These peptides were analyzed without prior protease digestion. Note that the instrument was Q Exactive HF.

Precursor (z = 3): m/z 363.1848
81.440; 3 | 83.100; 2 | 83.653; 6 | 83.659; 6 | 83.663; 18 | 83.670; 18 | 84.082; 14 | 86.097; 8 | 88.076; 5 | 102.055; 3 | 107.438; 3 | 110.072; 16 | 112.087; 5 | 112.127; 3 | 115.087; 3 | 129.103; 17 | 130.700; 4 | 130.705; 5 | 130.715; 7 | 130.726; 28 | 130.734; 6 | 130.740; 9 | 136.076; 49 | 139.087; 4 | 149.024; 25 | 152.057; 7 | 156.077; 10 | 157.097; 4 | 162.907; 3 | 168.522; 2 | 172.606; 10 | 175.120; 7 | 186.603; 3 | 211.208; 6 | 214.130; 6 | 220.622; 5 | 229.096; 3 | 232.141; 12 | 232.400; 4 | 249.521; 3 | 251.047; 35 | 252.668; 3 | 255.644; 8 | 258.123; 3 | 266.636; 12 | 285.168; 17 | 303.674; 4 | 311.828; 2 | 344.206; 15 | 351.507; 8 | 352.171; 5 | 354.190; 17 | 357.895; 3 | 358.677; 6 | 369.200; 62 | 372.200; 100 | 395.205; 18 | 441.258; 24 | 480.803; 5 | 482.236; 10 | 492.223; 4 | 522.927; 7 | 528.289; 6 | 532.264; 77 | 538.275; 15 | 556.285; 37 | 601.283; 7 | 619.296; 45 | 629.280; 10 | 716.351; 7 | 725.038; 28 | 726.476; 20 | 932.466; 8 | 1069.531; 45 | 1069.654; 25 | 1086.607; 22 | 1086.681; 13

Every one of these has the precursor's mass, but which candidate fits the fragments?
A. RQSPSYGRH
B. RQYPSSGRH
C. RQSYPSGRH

A, i.e. RQSPSYGRH. b and y ions matched to peaks: 12 for A, 4 for B and 8 for C.

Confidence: 0.99
Assigned peaks:
156.077: y1
369.200: y3
532.264: y4
266.636: y4^2
619.296: y5
716.351: y6
358.677: y6^2
285.168: b2
372.200: b3
186.603: b3^2
556.285: b5
932.466: b8
352.171: y3-NH3
258.123: y4-NH3^2
601.283: y5-H2O
354.190: b3-H2O
538.275: b5-H2O
344.206: a3
528.289: a5
214.130: int(GR)
110.072: imm. H
112.087: imm. R-NH3
136.076: imm. Y